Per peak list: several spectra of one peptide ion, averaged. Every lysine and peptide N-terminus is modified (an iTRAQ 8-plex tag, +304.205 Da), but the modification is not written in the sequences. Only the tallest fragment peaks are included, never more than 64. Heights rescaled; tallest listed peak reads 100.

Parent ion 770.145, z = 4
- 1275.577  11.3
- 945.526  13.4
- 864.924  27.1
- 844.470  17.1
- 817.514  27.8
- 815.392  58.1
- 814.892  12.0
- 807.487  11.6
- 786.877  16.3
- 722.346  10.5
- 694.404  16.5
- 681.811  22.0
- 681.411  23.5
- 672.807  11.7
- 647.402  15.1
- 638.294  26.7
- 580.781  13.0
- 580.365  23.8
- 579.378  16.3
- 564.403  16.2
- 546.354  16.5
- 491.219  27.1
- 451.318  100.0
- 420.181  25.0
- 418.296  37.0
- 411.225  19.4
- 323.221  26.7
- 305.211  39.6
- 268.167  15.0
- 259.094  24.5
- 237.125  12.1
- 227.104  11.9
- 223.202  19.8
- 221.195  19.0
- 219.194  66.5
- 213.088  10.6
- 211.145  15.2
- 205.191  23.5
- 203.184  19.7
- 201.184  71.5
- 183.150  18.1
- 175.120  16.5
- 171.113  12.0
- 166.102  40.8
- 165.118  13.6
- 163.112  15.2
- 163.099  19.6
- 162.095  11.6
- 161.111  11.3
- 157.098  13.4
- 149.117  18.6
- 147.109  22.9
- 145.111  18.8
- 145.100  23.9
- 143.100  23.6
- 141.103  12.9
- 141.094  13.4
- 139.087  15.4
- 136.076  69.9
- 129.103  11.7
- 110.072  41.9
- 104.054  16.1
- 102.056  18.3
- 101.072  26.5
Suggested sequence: YRYEEDN[+0.9840]SPLGVIGSFTYTEK (confidence 99%)
Molecular formula: C125[13C]14H209N31[15N]2O45
Intensity explained: 34%
Bonds covered: 11 of 20
Source protein: Outer membrane protein X (ompX, P0A917)
Residues whose order the peaks leave open: Y1-D6, P9-L10, I13-F16
Peak labels:
451.318 y1
580.365 y2
681.411 y3
844.470 y4
945.526 y5
580.781 b6²⁺
1275.577 b7
638.294 b7²⁺
681.811 b8²⁺
786.877 b10²⁺
815.392 b11²⁺
864.924 b12²⁺
672.807 b8-H2O²⁺
268.167 int(PLG)
102.056 imm(E)
136.076 imm(Y)
305.211 tag ion

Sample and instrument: Sample organism: Escherichia coli. Peptide fragmentation: HCD.